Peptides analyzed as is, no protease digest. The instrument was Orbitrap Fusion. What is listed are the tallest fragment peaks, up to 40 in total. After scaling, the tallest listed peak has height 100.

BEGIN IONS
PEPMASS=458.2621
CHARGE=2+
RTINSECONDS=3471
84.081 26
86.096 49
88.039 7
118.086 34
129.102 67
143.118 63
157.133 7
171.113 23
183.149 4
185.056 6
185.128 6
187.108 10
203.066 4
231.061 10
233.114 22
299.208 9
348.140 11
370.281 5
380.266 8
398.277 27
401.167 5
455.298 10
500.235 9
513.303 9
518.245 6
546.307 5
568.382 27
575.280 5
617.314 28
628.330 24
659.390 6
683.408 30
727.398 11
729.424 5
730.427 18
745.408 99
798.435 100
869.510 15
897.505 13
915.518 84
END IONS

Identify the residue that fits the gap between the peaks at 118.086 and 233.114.
The interval measures 115.028 and matches aspartate (D), residue mass 115.027.

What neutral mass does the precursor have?
Result 914.510 Da; calc: (m/z − 1.00728) × 2.

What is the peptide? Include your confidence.
  GLKVGIDDV, probability 99%

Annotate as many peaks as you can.
imm(K-NH3) = 84.081 | imm(L/I) = 86.096 | imm(D) = 88.039 | y1 = 118.086 | a2 = 143.118 | b2 = 171.113 | internal-DD-CO = 203.066 | internal-DD = 231.061 | y2 = 233.114 | b3 = 299.208 | y3 = 348.140 | a4 = 370.281 | b4-H2O = 380.266 | b4 = 398.277 | internal-GIDD = 401.167 | b5 = 455.298 | y5-H2O = 500.235 | y5 = 518.245 | b6 = 568.382 | y6 = 617.314 | b7 = 683.408 | y7-H2O = 727.398 | y7 = 745.408 | b8 = 798.435 | prec = 915.518

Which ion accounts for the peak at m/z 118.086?
m/z 118.086, ion y1, the last residue (V), charge 1+.

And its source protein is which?
Cap-specific mRNA (nucleoside-2'-O-)-methyltransferase 1 (CMTR1, Q8N1G2), residues 448 to 456.

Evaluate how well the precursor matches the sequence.
The mass error is +2.6 ppm, as the calculated m/z is 458.2609.

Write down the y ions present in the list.
y1, y2, y3, y5, y6 and y7.